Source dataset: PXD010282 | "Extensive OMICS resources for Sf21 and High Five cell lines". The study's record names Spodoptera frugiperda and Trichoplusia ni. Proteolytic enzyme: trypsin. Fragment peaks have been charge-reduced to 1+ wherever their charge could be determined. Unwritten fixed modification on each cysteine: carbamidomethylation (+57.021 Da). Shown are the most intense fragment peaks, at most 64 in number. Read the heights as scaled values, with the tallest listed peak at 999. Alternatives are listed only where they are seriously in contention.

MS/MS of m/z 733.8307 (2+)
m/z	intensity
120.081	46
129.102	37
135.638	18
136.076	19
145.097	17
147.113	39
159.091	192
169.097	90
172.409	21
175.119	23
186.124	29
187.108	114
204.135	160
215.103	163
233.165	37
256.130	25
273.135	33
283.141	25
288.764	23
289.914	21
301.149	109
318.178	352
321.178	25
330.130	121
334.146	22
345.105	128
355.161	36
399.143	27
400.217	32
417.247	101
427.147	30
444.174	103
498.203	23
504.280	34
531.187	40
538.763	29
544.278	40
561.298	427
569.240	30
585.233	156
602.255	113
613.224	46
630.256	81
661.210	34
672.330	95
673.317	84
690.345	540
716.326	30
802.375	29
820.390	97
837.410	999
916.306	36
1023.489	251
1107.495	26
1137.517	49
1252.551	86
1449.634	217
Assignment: VDDNWFEGSVNGK [99%]
Chemical formula: C64H91N17O23 | Theoretical neutral mass: 1465.6474 Da | Precursor mass error: -0.4 ppm | Bonds covered: 11 of 12 | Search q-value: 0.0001 | From protein: Endophilin-A (LOC113503473, A0A7E5WKF3) | Location: 412-424 | Protein's organism: Trichoplusia ni | Precursor neutral mass: 1465.647 Da | Order not fixed by the main ion series: V1-D2
Annotated peaks:
147.113 → y1
204.135 → y2
318.178 → y3
417.247 → y4
504.280 → y5
561.298 → y6
690.345 → y7
837.410 → y8
1023.489 → y9
1252.551 → y11
215.103 → b2
330.130 → b3
444.174 → b4
630.256 → b5
129.102 → y1-H2O
186.124 → y2-H2O
301.149 → y3-NH3
400.217 → y4-NH3
544.278 → y6-NH3
672.330 → y7-H2O
673.317 → y7-NH3
820.390 → y8-NH3
427.147 → b4-NH3
613.224 → b5-NH3
187.108 → a2
602.255 → a5
345.105 → int. DDN
531.187 → int. DDNW
120.081 → immonium F
159.091 → immonium W